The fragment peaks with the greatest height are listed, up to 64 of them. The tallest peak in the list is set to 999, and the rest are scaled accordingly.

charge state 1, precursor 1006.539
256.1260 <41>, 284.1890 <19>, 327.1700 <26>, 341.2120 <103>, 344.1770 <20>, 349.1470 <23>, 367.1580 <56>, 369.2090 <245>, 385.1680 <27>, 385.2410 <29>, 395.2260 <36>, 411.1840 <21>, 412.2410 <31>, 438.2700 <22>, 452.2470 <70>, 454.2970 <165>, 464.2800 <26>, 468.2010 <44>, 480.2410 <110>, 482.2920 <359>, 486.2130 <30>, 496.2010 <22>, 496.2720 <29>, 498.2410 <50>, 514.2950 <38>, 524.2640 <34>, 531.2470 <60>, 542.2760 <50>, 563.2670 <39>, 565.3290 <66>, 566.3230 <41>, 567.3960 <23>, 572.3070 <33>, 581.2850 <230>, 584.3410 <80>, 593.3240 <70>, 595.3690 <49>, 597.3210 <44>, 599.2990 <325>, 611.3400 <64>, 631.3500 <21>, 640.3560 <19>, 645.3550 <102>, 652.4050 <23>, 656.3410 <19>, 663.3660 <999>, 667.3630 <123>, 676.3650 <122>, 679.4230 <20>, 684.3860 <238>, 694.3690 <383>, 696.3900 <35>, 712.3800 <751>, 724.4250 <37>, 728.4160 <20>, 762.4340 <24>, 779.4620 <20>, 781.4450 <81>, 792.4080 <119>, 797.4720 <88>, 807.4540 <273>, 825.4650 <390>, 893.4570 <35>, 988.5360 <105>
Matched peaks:
m/z 256.1260: int PTG
m/z 344.1770: b3
m/z 369.2090: int PTGL
m/z 385.1680: int EPTG
m/z 385.2410: int TGLL
m/z 482.2920: int PTGLL
m/z 524.2640: b5-H2O
m/z 542.2760: b5
m/z 566.3230: y5
m/z 581.2850: b6-H2O
m/z 599.2990: b6
m/z 645.3550: y6-H2O
m/z 663.3660: y6
m/z 684.3860: a7
m/z 694.3690: b7-H2O
m/z 712.3800: b7
m/z 792.4080: y7
m/z 797.4720: a8
m/z 807.4540: b8-H2O
m/z 825.4650: b8
m/z 893.4570: y8
m/z 988.5360: prec-H2O
Sequence: LTEPTGLLY, 0.99
Chemical formula: C47H75N9O15
Monoisotopic mass: 1005.5383 Da
Intensity explained: 71%
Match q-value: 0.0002
Protein match: Semaphorin-4C (SEMA4C, Q9C0C4)
Residues: 58-66
Observed mass: 1005.532 Da
Stretches of unproven order: none

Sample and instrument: The sample under study is from Homo sapiens. No protease step here; the peptides were measured undigested. Spectra were acquired on Bruker Daltonics timsTOF series.